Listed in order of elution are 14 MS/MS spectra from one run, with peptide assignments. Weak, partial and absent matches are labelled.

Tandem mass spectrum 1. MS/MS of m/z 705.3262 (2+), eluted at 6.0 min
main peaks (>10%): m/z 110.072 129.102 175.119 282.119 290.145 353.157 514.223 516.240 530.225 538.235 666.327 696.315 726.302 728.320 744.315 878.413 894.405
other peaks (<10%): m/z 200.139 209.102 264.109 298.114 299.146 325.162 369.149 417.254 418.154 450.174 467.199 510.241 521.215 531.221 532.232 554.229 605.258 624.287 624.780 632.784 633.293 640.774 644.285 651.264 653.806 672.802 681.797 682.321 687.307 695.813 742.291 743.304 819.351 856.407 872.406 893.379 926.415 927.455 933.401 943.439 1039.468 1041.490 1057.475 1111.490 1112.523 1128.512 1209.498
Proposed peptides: {"SGHANAKP[Oxidation]DPEDR": "65%"}
Precursor neutral mass: 1408.638 Da
Matched peaks: 110.072 immonium H | 175.119 y1+ | 200.139 AK internal | 209.102 HA internal | 264.109 b3-H2O+ | 282.119 b3+ | 290.145 y2+ | 325.162 a4+ | 353.157 b4+ | 450.174 b5-NH3+ | 467.199 b5+ | 510.241 a6+ | 516.240 y4+ | 521.215 b6-NH3+ | 538.235 b6+ | 624.287 y11-H2O++ | 624.780 y11-NH3++ | 633.293 y11++ | 666.327 b7+ | 696.315 prec-H2O++ | 726.302 y6-H2O+ | 744.315 y6+ | 872.406 y7+ | 894.405 b9+ | 926.415 y8-NH3+ | 943.439 y8+ | 1039.468 y9-H2O+ | 1057.475 y9+ | 1111.490 y10-NH3+ | 1128.512 y10+

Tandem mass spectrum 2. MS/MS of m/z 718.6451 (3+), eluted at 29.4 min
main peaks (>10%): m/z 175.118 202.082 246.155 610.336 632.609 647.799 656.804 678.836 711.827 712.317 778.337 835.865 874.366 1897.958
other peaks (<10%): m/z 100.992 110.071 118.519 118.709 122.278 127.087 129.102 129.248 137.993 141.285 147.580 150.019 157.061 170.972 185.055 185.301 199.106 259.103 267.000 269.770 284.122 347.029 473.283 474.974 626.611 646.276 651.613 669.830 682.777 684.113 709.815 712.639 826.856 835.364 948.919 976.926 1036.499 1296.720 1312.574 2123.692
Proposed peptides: {"SNGPENDQP[Oxidation]YSDHSHGIQR": "50%", "SNGPENDQPYSDH[Oxidation]SHGIQR": "25%"}
Precursor neutral mass: 2152.913 Da
Matched peaks, assuming the first: 110.071 immonium H | 175.118 y1+ | 185.055 b2-NH3+ | 202.082 b2+ | 259.103 b3+ | 284.122 GPE internal | 473.283 y4+ | 610.336 y5+ | 632.609 y16+++ | 647.799 y11-H2O++ | 656.804 y11++ | 711.827 y12-H2O++ | 712.317 y12-NH3++ | 712.639 prec-H2O+++ | 778.337 y13++ | 826.856 y14-NH3++ | 835.364 y14++ | 835.865 y14++ M+1 | 976.926 y17++ | 1036.499 y9+

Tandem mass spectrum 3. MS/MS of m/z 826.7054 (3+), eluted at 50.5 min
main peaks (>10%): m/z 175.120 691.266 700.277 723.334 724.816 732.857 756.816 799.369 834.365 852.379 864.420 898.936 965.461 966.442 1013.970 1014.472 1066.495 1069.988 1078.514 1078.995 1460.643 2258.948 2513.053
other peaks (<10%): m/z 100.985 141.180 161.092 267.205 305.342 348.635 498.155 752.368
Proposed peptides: {"SSM[Oxidation]ESGSHLHNSELIEGQEFSR at M+1": "90%"}
Precursor neutral mass: 2477.094 Da (M+1 peak)
Matched peaks: 175.120 y1+ | 691.266 b13-H2O++ | 700.277 b13++ | 723.334 y6+ | 756.816 b14++ | 834.365 y7-H2O+ | 852.379 y7+ | 965.461 y8+ | 1013.970 y18++ | 1014.472 y18++ M+1 | 1069.988 y19-NH3++ | 1078.514 y19++

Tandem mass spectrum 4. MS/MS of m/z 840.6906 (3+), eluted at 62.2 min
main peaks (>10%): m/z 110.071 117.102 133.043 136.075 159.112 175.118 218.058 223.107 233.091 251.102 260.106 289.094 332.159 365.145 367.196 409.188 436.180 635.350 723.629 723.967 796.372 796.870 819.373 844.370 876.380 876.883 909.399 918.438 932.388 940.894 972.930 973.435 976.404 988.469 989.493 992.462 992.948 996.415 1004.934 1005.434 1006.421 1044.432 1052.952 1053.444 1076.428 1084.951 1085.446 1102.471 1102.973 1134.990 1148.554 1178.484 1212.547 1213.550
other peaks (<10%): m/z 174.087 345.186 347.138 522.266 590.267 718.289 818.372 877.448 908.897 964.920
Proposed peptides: {"YSVC[Carbamidomethyl]GAEC[Carbamidomethyl]GGQHGYDNQLLSM[Oxidation]R at M+2": "99%"}
Precursor neutral mass: 2519.050 Da (M+2 peak)
Matched peaks: 110.071 immonium H | 133.043 immonium C(cam) | 136.075 immonium Y | 175.118 y1+ | 218.058 C[Carbamidomethyl]G internal | 223.107 a2+ | 233.091 b2-H2O+ | 251.102 b2+ | 260.106 VC[Carbamidomethyl] internal | 289.094 C[Carbamidomethyl]GA internal | 332.159 b3-H2O+ | 345.186 y3-CH4SO+ | 347.138 SVC[Carbamidomethyl] internal | 409.188 y3+ | 522.266 y4+ | 635.350 y5+ | 723.629 y19+++ | 723.967 y19+++ M+1 | 796.372 y14++ | 796.870 y14++ M+1 | 876.380 y15++ | 876.883 y15++ M+1 | 877.448 y7+ | 908.897 y16-CH4SO++ | 909.399 y16-CH4SO++ M+1 | 932.388 y16-NH3++ | 940.894 y16++ | 972.930 y18-CH4SO++ | 973.435 y18-CH4SO++ M+1 | 976.404 y17++ | 996.415 y18-NH3++ | 1004.934 y18++ | 1005.434 y18++ M+1 | 1052.952 y19-CH4SO++ | 1076.428 y19-NH3++ | 1084.951 y19++ | 1085.446 y19++ M+1 | 1212.547 y10+ | 1213.550 y10+ M+1

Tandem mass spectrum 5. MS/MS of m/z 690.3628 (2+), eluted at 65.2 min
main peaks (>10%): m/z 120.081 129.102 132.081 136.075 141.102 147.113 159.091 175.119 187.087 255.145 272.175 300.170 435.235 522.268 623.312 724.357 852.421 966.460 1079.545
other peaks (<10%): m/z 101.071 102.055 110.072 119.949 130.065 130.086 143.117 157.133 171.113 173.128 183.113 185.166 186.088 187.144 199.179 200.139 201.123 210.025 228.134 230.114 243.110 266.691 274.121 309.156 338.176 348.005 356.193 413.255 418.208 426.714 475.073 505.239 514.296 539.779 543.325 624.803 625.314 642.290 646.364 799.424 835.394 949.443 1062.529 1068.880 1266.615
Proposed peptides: {"IWINQTTSPYR at M+1": "99%"}
Precursor neutral mass: 1378.711 Da (M+1 peak)
Matched peaks: 101.071 immonium Q | 136.075 immonium Y | 159.091 immonium W | 175.119 y1+ | 200.139 IN-CO internal | 228.134 IN internal | 230.114 QT internal | 243.110 NQ internal | 272.175 a2+ | 300.170 b2+ | 356.193 INQ internal | 413.255 b3+ | 418.208 y3-NH3+ | 426.714 y7++ | 435.235 y3+ | 505.239 y4-NH3+ | 522.268 y4+ | 623.312 y5+ | 624.803 y10-NH3++ | 724.357 y6+ | 835.394 y7-NH3+ | 852.421 y7+ | 949.443 y8-NH3+ | 966.460 y8+ | 1062.529 y9-NH3+ | 1079.545 y9+

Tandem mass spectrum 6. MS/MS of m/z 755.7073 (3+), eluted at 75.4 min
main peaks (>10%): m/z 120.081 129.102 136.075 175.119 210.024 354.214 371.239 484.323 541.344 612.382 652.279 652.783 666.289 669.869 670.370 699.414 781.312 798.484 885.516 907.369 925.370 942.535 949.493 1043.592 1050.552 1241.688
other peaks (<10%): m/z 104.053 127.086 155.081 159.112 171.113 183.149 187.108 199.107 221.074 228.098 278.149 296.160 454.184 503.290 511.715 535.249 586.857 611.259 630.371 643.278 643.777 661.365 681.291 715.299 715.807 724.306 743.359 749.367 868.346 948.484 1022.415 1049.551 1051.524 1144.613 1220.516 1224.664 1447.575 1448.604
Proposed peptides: {"KGDSFMDSGPPTTGSVSAGLPVR at M+2": "99%"}
Precursor neutral mass: 2264.100 Da (M+2 peak)
Matched peaks: 104.053 immonium M | 120.081 immonium F | 127.086 GP-CO internal | 155.081 GP internal | 159.112 SV-CO internal | 171.113 GL internal | 175.119 y1+ | 187.108 SV internal | 199.107 PT internal | 278.149 PPT-H2O internal | 296.160 PPT internal | 354.214 y3-NH3+ | 371.239 y3+ | 454.184 b9-H2O++ | 484.323 y4+ | 511.715 b10++ | 535.249 b5+ | 541.344 y5+ | 612.382 y6+ | 652.279 b13-H2O++ | 652.783 b13-NH3++ | 661.365 y14-NH3++ | 666.289 b6+ | 669.869 y14++ | 670.370 y14++ M+1 | 681.291 b14-NH3++ | 699.414 y7+ | 724.306 b15-H2O++ | 749.367 prec-NH3+++ | 781.312 b7+ | 798.484 y8+ | 868.346 b8+ | 885.516 y9+ | 907.369 b9-H2O+ | 925.370 b9+ | 942.535 y10+ | 1022.415 b10+ | 1043.592 y11+ | 1220.516 b12+ | 1224.664 y13-NH3+ | 1241.688 y13+ | 1448.604 b15-NH3+

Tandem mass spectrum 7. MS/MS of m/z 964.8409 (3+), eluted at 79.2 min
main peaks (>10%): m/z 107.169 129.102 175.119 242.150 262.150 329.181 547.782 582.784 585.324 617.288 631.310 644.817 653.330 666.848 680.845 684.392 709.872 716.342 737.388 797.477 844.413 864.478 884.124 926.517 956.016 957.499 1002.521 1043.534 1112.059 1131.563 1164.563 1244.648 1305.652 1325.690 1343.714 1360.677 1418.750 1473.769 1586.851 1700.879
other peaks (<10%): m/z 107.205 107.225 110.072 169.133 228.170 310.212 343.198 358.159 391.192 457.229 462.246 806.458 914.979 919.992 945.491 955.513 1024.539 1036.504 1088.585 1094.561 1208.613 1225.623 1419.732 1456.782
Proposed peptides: {"LQSLNIHDDQPVIIPNHLQVPESER at M+1": "99%"}
Precursor neutral mass: 2891.501 Da (M+1 peak)
Matched peaks: 110.072 immonium H | 175.119 y1+ | 242.150 b2+ | 310.212 PVI internal | 329.181 b3+ | 391.192 y3+ | 462.246 IPNH internal | 547.782 y9++ | 582.784 b10++ | 617.288 y5+ | 631.310 b11++ | 644.817 y11-NH3++ | 653.330 y11++ | 680.845 b12++ | 709.872 y12++ | 737.388 b13++ | 806.458 b7+ | 844.413 y7+ | 864.478 y15++ | 884.124 y23+++ | 919.992 y16-NH3++ | 957.499 y8+ | 1024.539 b18++ | 1036.504 b9+ | 1043.534 y18++ | 1088.585 b19++ | 1094.561 y9+ | 1112.059 y19++ | 1164.563 b10+ | 1225.623 y21++ | 1305.652 y11+ | 1325.690 y23++ | 1360.677 b12+ | 1473.769 b13+ | 1586.851 b14+

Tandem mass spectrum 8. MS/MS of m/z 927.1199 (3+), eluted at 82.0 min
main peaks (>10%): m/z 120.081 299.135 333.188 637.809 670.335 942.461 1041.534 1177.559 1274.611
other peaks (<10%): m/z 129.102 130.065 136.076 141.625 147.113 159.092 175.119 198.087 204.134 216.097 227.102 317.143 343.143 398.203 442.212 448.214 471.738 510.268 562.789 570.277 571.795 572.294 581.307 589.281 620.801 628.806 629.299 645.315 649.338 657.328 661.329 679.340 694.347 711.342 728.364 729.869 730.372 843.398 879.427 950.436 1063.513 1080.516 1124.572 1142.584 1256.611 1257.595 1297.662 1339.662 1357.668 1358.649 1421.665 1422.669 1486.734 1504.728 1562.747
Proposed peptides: {"VTTAHAFDVVTNTFPPSNGQFVDTGR at M+1": "99%"}
Precursor neutral mass: 2778.338 Da (M+1 peak)
Matched peaks: 120.081 immonium F | 175.119 y1+ | 216.097 y4-NH3++ | 299.135 PSN internal | 317.143 TNT internal | 333.188 y3+ | 448.214 y4+ | 471.738 b9++ | 510.268 b5+ | 562.789 b11-H2O++ | 571.795 b11++ | 572.294 b11++ M+1 | 581.307 b6+ | 589.281 y11++ | 628.806 b12++ | 629.299 y12-NH3++ | 637.809 y12++ | 670.335 b13-H2O++ | 679.340 b13++ | 694.347 y6+ | 711.342 y13++ | 728.364 b7+ | 843.398 b8+ | 879.427 y8+ | 942.461 b9+ | 1041.534 b10+ | 1080.516 y10+ | 1124.572 b11-H2O+ | 1142.584 b11+ | 1177.559 y11+ | 1256.611 b12+ | 1257.595 y12-NH3+ | 1274.611 y12+ | 1339.662 b13-H2O+ | 1357.668 b13+ | 1421.665 y13+ | 1422.669 y13+ M+1 | 1486.734 b14-H2O+ | 1504.728 b14+

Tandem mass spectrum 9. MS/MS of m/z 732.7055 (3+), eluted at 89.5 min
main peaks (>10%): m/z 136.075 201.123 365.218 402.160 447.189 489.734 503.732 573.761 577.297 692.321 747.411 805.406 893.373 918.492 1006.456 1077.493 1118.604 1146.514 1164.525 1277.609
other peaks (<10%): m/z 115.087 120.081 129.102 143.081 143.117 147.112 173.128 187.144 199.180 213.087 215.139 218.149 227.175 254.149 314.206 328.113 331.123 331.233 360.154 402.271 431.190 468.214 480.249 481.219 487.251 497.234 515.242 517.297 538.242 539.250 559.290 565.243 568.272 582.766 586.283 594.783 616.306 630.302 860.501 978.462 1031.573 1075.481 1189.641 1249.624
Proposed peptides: {"AAYDRDSNIASLLLDPDFAK at M+1": "99%"}
Precursor neutral mass: 2195.095 Da (M+1 peak)
Matched peaks: 115.087 a2+ | 120.081 immonium F | 129.102 y1-H2O+ | 136.075 immonium Y | 143.081 b2+ | 147.112 y1+ | 199.180 LL-CO internal | 201.123 y2-NH3+ | 213.087 DP internal | 218.149 y2+ | 227.175 LL internal | 314.206 SLL internal | 328.113 DPD internal | 360.154 PDF internal | 365.218 y3+ | 431.190 PDFA internal | 447.189 b8++ | 480.249 y4+ | 503.732 b9++ | 539.250 b10++ | 559.290 y5-H2O+ | 573.761 b11-H2O++ | 577.297 y5+ | 582.766 b11++ | 630.302 b12-H2O++ | 692.321 y6+ | 805.406 y7+ | 893.373 b8+ | 918.492 y8+ | 978.462 a9+ | 1006.456 b9+ | 1031.573 y9+ | 1077.493 b10+ | 1118.604 y10+ | 1146.514 b11-H2O+ | 1164.525 b11+ | 1189.641 y11+ | 1277.609 b12+

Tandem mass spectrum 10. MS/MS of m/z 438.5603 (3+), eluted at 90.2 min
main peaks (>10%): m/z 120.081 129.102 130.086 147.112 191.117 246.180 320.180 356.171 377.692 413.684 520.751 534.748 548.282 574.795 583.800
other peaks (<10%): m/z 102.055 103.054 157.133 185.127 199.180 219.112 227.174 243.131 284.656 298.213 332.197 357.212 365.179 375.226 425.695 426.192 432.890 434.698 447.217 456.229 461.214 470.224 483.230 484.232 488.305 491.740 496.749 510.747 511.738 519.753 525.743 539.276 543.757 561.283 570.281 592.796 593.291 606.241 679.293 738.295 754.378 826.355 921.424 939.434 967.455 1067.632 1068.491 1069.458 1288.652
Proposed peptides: {"FALLIDDLEVK, carrying a calcium ion in place of two protons (+37.947 Da) at an undetermined site": "90%"}
Precursor neutral mass: 1312.659 Da
Matched peaks: 102.055 immonium E | 120.081 immonium F | 129.102 y1-H2O+ | 130.086 y1-NH3+ | 147.112 y1+ | 157.133 AL-CO internal | 185.127 AL internal | 191.117 a2+ | 199.180 LL-CO internal | 219.112 b2+ | 227.174 LL internal | 243.131 LE internal | 246.180 y2+ | 298.213 ALL internal | 332.197 b3+ | 357.212 y3-H2O+ | 375.226 y3+ | 426.192 y7-H2O++ | 483.230 y8-NH3++ | 488.305 y4+ | 491.740 y8++ | 539.276 y9-H2O++ | 548.282 y9++ | 574.795 y10-H2O++ | 583.800 y10++ | 738.295 y6-H2O+ | 826.355 b7+ | 1068.491 b9+

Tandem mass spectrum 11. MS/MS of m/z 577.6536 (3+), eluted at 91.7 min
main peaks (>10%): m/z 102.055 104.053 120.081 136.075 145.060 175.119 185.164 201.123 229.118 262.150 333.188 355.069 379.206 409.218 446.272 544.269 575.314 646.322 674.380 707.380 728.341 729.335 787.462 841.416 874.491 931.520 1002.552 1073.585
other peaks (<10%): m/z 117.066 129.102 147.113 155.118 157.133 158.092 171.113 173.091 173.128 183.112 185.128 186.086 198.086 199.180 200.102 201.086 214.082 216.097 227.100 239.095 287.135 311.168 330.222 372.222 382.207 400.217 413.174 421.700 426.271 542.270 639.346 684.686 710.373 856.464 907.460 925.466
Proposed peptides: {"GSSGAALLAAGSLVELASR at M+1": "99%"}
Precursor neutral mass: 1729.939 Da (M+1 peak)
Matched peaks: 102.055 immonium E | 117.066 a2+ | 145.060 b2+ | 157.133 AL-CO internal | 158.092 y1-NH3+ | 173.128 SL-CO internal | 175.119 y1+ | 183.112 SL-H2O internal | 185.128 AL internal | 198.086 SGA-H2O internal | 200.102 GAA internal | 201.123 SL internal | 214.082 b3-H2O+ | 216.097 SGA internal | 229.118 VE internal | 262.150 y2+ | 287.135 SGAA internal | 333.188 y3+ | 413.174 b6-H2O+ | 446.272 y4+ | 544.269 b7+ | 575.314 y5+ | 639.346 b8-H2O+ | 674.380 y6+ | 710.373 b9-H2O+ | 787.462 y7+ | 874.491 y8+ | 925.466 b12-H2O+ | 931.520 y9+ | 1002.552 y10+ | 1073.585 y11+

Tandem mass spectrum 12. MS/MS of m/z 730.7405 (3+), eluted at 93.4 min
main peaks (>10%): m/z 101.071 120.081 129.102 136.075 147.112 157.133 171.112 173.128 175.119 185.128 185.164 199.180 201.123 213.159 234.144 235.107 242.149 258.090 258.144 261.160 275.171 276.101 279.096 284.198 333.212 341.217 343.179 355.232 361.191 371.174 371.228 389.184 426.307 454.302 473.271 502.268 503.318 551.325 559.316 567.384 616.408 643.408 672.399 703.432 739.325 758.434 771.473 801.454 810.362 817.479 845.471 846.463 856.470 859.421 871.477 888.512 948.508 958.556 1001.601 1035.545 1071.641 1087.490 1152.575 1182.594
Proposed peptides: {"LGLAVLSSDASSSLANSIGIVSK at M+1": "99%"}
Precursor neutral mass: 2189.200 Da (M+1 peak)
Matched peaks: 129.102 y1-H2O+ | 147.112 y1+ | 171.112 b2+ | 234.144 y2+ | 242.149 GLA internal | 258.144 SIG internal | 284.198 b3+ | 333.212 y3+ | 341.217 GLAV internal | 355.232 b4+ | 371.228 AVLS internal | 426.307 a5+ | 454.302 b5+ | 503.318 y5+ | 567.384 b6+ | 616.408 y6+ | 703.432 y7+ | 817.479 y8+ | 856.470 b9+ | 871.477 y9-NH3+ | 888.512 y9+ | 1001.601 y10+

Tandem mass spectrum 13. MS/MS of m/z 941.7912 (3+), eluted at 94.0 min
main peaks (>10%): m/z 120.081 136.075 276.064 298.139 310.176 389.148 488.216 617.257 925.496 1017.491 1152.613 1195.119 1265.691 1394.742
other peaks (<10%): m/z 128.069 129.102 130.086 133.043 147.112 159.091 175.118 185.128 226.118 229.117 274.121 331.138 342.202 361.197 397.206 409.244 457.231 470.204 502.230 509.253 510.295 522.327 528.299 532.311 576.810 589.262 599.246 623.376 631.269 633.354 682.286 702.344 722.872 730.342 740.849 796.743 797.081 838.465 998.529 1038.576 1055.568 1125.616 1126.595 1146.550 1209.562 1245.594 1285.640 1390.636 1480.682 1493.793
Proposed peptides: {"LALTEPWGEETYFC[Carbamidomethyl]SLSSQTIVYK at M+1": "99%"}
Precursor neutral mass: 2822.352 Da (M+1 peak)
Matched peaks: 120.081 immonium F | 129.102 y1-H2O+ | 130.086 y1-NH3+ | 133.043 immonium C(cam) | 136.075 immonium Y | 147.112 y1+ | 159.091 immonium W | 185.128 b2+ | 310.176 y2+ | 409.244 y3+ | 470.204 EPWG internal | 510.295 b5-H2O+ | 522.327 y4+ | 528.299 b5+ | 599.246 PWGEE internal | 623.376 y5+ | 838.465 y7+ | 925.496 y8+ | 1038.576 y9+ | 1125.616 y10+ | 1209.562 b11-H2O+ | 1285.640 y11+ | 1390.636 b12+

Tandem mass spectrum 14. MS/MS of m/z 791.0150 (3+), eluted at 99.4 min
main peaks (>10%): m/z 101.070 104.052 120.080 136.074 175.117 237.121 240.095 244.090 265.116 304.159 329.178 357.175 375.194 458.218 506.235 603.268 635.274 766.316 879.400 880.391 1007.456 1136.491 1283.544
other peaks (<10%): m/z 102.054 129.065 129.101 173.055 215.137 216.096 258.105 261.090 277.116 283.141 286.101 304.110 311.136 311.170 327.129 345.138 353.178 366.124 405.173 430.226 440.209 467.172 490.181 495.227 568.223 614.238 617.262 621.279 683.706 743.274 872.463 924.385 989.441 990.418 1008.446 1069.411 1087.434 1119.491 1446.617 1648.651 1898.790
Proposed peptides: {"GDALTYTSDYFEQLMEMAER at M+1": "99%"}
Precursor neutral mass: 2370.023 Da (M+1 peak)
Matched peaks: 101.070 immonium Q | 102.054 immonium E | 104.052 immonium M | 120.080 immonium F | 136.074 immonium Y | 173.055 b2+ | 175.117 y1+ | 215.137 LT internal | 216.096 a3+ | 237.121 TY-CO internal | 240.095 EQ-H2O internal | 244.090 b3+ | 258.105 EQ internal | 261.090 ME internal | 265.116 TY internal | 277.116 FE internal | 283.141 YF-CO internal | 286.101 TSD-H2O internal | 304.110 TSD internal | 304.159 y2+ | 311.136 YF internal | 329.178 a4+ | 357.175 b4+ | 366.124 SDY internal | 375.194 y3+ | 405.173 FEQ internal | 430.226 a5+ | 440.209 y7++ | 458.218 b5+ | 467.172 YTSD internal | 495.227 y8-H2O++ | 506.235 y4+ | 603.268 b6-H2O+ | 617.262 y5-H2O+ | 621.279 b6+ | 635.274 y5+ | 766.316 y6+ | 879.400 y7+ | 924.385 b9+ | 989.441 y8-H2O+ | 990.418 y8-NH3+ | 1007.456 y8+ | 1087.434 b10+ | 1136.491 y9+ | 1283.544 y10+ | 1446.617 y11+

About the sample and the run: Sample origin: Marchantia polymorpha. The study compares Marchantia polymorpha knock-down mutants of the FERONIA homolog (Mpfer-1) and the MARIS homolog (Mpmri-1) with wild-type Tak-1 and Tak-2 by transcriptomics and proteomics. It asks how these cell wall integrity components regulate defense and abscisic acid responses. Experimental condition: run type: fraction series; material: thallus with rhizoids; pooled conditions: Tak-1, Tak-2, Mpfer-1, Mpmri-1; extract: strong cation exchange fractionation; fraction: SCX fraction 8. The proteins had been digested by trypsin. Measured on Q Exactive Plus (HCD).